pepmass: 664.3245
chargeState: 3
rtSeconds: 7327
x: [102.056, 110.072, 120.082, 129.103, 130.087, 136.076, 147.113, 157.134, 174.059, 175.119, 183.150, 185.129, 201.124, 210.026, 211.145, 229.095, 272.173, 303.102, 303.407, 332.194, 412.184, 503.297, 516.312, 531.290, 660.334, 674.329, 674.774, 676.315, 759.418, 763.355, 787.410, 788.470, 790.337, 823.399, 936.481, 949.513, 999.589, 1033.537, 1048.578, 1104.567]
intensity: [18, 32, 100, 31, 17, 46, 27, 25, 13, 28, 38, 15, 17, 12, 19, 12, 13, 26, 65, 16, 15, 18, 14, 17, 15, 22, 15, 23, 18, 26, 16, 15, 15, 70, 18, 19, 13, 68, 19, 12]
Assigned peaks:
120.082	immonium F
823.399	y6
1033.537	y8
136.076	immonium Y
175.119	y1
936.481	y7
102.056	immonium E
531.290	y4
790.337	b7
660.334	y5
1104.567	y9
229.095	b2
Call: NNEVADFPAPIYELNER 0.99
Modified residues: none; Chemical formula: C88H131N23O30; Theoretical neutral mass: 1989.9432 Da; Precursor mass error: +4.2 ppm; Bond coverage: 9 of 16; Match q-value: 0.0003; Source protein: Chitinase-like protein Idgf4 (Idgf4, Q9W303); Precursor neutral mass: 1989.952 Da; Stretches of unproven order: E3-F7, L14-E16

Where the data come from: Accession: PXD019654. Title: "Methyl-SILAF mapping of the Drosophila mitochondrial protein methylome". The origin of the sample is Drosophila melanogaster. Enzymatic digestion was performed using trypsin. The experiment used HCD for fragmentation.